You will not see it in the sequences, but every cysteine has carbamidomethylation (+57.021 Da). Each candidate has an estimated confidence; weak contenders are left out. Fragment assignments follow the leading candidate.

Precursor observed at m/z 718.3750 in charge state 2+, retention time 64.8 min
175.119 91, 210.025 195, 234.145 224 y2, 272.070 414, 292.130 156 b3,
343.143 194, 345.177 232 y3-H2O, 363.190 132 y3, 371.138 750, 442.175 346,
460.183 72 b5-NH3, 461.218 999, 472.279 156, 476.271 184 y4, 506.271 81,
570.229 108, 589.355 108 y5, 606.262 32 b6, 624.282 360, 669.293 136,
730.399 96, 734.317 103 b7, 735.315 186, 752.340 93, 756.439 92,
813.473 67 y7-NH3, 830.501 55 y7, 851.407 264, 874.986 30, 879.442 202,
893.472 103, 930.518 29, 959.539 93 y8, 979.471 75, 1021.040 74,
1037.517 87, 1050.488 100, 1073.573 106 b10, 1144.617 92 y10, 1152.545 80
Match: AGYANEQLLIESK
Conf.: confident
PTMs: none; Formula: C63H102N16O22; Backbone bonds with an ion: 8 of 12; Organism: Salmo salar

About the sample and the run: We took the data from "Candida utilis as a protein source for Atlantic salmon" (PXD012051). The sample was obtained from Salmo salar. Atlantic salmon were fed a fishmeal control diet or diets with soybean meal and/or Candida utilis yeast to study distal intestine responses and plasma proteome changes. Plasma from four fish per diet (fishmeal, soybean meal, soybean meal plus 200 g/kg C. utilis, fishmeal plus 200 g/kg C. utilis) was sampled after 30 days of feeding and analysed by label-free proteomics. Sample conditions: material: blood plasma. Proteins were proteolysed with trypsin. The measurements were made on Q Exactive.